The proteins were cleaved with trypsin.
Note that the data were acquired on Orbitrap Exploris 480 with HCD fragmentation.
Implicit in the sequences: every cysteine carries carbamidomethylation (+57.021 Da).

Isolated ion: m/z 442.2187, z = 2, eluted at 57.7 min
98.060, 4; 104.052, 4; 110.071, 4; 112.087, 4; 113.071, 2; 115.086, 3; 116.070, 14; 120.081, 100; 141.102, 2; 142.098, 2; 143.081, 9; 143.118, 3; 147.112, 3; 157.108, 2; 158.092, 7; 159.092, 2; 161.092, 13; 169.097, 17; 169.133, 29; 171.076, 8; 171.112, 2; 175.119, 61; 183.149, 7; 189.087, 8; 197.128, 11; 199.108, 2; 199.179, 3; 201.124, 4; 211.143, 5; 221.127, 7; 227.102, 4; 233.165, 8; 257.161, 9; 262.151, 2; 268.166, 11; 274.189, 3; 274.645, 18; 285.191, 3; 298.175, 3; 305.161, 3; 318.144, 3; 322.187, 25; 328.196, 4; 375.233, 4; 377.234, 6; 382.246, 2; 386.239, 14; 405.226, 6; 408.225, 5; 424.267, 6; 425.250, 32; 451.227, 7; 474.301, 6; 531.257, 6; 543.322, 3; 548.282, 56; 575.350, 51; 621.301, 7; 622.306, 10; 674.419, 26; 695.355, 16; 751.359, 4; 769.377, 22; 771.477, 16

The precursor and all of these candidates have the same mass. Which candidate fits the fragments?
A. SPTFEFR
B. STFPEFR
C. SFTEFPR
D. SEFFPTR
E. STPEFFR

STFPEFR, choice B.

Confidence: very strong
Peak assignments: 175.119 is y1 | 322.187 is y2 | 451.227 is y3 | 548.282 is y4 | 274.645 is y4^2 | 695.355 is y5 | 189.087 is b2 | 157.108 is y1-H2O | 158.092 is y1-NH3 | 305.161 is y2-NH3 | 531.257 is y4-NH3 | 171.076 is b2-H2O | 318.144 is b3-H2O | 161.092 is a2 | 199.108 is int. PE-CO | 227.102 is int. PE | 112.087 is imm R-NH3 | 120.081 is imm F